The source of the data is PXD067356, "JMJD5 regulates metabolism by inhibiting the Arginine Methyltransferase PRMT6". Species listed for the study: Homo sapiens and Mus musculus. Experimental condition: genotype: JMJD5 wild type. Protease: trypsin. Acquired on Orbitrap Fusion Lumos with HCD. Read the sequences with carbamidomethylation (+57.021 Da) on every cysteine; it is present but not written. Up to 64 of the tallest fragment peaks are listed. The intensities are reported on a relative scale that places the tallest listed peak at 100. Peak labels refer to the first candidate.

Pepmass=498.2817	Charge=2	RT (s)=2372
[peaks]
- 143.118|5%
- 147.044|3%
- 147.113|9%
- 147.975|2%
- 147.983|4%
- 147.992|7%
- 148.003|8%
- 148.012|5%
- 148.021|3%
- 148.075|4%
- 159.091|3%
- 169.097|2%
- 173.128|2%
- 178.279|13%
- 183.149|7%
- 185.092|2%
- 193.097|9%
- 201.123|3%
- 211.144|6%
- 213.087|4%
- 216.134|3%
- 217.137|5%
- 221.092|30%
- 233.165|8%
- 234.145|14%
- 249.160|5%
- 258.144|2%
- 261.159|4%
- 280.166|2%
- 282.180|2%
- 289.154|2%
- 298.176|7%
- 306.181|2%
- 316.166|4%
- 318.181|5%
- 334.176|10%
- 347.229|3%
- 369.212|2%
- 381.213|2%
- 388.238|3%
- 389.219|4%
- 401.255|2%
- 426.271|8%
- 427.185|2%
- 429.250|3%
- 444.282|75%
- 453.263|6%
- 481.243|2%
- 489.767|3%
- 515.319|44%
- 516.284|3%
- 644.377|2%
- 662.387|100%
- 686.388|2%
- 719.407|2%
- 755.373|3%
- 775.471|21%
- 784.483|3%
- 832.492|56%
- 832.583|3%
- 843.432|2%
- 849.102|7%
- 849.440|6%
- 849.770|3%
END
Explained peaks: {"147.113": "y1 +K", "234.145": "y2 +S", "347.229": "y3 +L", "444.282": "y4 +P", "515.319": "y5 +A", "662.387": "y6 +F", "775.471": "y7 +I", "388.238": "y7(2+)", "832.492": "y8 +G", "221.092": "b2 +YG", "334.176": "b3 +I", "481.243": "b4 +F", "216.134": "y2-H2O", "426.271": "y4-H2O", "249.160": "y5-H2O(2+)", "644.377": "y6-H2O", "316.166": "b3-H2O", "193.097": "a2", "306.181": "a3", "489.767": "p-NH3(2+)", "169.097": "AP internal", "173.128": "LS-CO internal", "183.149": "PL-CO internal", "201.123": "LS internal", "211.144": "PL internal", "233.165": "IF-CO internal", "261.159": "IF internal", "280.166": "PLS-H2O internal", "282.180": "APL internal", "298.176": "PLS internal", "318.181": "GIF internal", "369.212": "APLS internal", "389.219": "GIFA internal", "429.250": "IFAP internal"}
Shortlist: {"YGIFAPLSK": "very strong, 99%"}
Modified residues: none
Elemental formula: C49H74N10O12
Calculated mass: 994.5488 Da
Precursor error: +0.1 ppm
Intensity explained: 79%
Bonds covered: 8 of 8
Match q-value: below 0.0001
Observed mass: 994.549 Da
Residues whose order the peaks leave open: none